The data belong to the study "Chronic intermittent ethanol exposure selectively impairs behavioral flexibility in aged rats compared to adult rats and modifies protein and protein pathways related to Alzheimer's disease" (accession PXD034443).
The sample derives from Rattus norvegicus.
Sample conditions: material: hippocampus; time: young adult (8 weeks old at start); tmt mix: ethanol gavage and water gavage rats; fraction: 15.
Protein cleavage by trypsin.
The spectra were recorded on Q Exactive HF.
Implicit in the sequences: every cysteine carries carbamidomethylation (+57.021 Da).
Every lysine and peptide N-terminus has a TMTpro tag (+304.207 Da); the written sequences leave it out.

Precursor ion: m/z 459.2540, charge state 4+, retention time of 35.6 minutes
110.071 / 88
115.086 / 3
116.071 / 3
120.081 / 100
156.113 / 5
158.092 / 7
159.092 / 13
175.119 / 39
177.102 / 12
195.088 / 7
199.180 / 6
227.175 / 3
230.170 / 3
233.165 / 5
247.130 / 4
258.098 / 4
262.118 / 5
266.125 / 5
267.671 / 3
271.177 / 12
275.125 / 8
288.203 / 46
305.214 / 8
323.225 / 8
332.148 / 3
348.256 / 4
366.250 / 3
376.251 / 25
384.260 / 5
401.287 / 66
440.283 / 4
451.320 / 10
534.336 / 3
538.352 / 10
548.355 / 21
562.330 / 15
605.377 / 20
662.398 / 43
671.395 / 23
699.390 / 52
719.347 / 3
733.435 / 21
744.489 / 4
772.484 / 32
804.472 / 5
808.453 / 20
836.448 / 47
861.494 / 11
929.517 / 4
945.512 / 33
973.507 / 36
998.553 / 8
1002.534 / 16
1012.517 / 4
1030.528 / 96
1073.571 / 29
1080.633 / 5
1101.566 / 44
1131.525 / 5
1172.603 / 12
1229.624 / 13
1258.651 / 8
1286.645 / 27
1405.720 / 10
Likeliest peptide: AWHHHGAAGGFLLR
Assignment confidence: almost certain
Mods: only the fixed ones | Calculated mass: 1832.9871 Da | Intensity explained: 89% | Cleavages seen: 13 of 13 | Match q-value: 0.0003 | Organism: Rattus norvegicus | Order not shown by the fragments: none
Assignments: 175.119 = y1, 288.203 = y2, 401.287 = y3, 548.355 = y4, 605.377 = y5, 662.398 = y6, 733.435 = y7, 804.472 = y8, 861.494 = y9, 998.553 = y10, 376.251 = b1, 562.330 = b2, 699.390 = b3, 836.448 = b4, 973.507 = b5, 1030.528 = b6, 1101.566 = b7, 1172.603 = b8, 1229.624 = b9, 1286.645 = b10, 158.092 = y1-NH3, 271.177 = y2-NH3, 384.260 = y3-NH3, 1012.517 = b6-H2O, 348.256 = a1, 534.336 = a2, 671.395 = a3, 808.453 = a4, 945.512 = a5, 1002.534 = a6, 1073.571 = a7, 1258.651 = a10, 195.088 = internal HG, 199.180 = internal LL-CO, 227.175 = internal LL, 247.130 = internal HH-CO, 262.118 = internal GGF, 266.125 = internal HGA, 275.125 = internal HH, 332.148 = internal HHG, 110.071 = imm. H, 120.081 = imm. F, 159.092 = imm. W, 305.214 = whole tag